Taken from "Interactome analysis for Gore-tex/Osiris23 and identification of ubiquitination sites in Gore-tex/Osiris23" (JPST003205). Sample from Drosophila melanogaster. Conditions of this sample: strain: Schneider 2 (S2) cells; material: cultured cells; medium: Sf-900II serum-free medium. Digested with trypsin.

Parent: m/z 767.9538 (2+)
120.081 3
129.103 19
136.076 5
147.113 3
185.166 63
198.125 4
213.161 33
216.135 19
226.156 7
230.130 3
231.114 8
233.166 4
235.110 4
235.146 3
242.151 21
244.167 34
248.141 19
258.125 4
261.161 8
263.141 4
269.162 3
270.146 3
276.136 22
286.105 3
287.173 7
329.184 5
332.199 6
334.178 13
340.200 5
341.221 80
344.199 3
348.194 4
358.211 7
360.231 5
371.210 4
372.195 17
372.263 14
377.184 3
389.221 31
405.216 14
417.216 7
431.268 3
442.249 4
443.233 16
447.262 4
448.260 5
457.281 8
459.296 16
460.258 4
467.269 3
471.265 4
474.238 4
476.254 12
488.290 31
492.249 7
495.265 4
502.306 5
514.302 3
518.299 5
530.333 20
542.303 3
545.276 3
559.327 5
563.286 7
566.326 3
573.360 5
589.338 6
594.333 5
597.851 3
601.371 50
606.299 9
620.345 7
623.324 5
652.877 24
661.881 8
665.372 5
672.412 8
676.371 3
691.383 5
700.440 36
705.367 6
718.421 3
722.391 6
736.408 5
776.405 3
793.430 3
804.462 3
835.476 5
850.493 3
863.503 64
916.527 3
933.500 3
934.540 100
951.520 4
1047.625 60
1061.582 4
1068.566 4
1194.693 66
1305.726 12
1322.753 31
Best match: VIQFLAYVAASKPK (99%)
Mods: none; Formula: C74H119N17O18; Calculated monoisotopic mass: 1533.8919 Da; Error: +0.7 ppm; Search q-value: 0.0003; Neutral mass: 1533.893 Da
Fragment assignments:
120.081: imm F
129.103: y1-18
136.076: imm Y
147.113: y1
185.166: a2
198.125: int. SK-18
213.161: b2
216.135: int. SK
226.156: y2-18
233.166: int. FL-28
235.110: int. AY
235.146: int. YV-28
242.151: int. IQ
244.167: y2
248.141: int. QF-28
261.161: int. FL
263.141: int. YV
269.162: int. ASK-18
276.136: int. QF
287.173: int. ASK
329.184: int. VAAS
332.199: int. FLA
334.178: int. AYV
341.221: b3
348.194: int. LAY
358.211: int. AASK
372.263: y3
389.221: int. IQF
405.216: int. AYVA
447.262: int. LAYV
459.296: y4
460.258: int. QFLA
471.265: b4-17
488.290: b4
495.265: int. FLAY
502.306: int. IQFL
530.333: y5
589.338: y11-17^2+
597.851: y11^2+
601.371: b5
652.877: y12-18^2+
661.881: y12^2+
672.412: b6
700.440: y7
718.421: y13^2+
835.476: b7
863.503: y8
916.527: b8-18
934.540: b8
1047.625: y10
1194.693: y11
1305.726: y12-17
1322.753: y12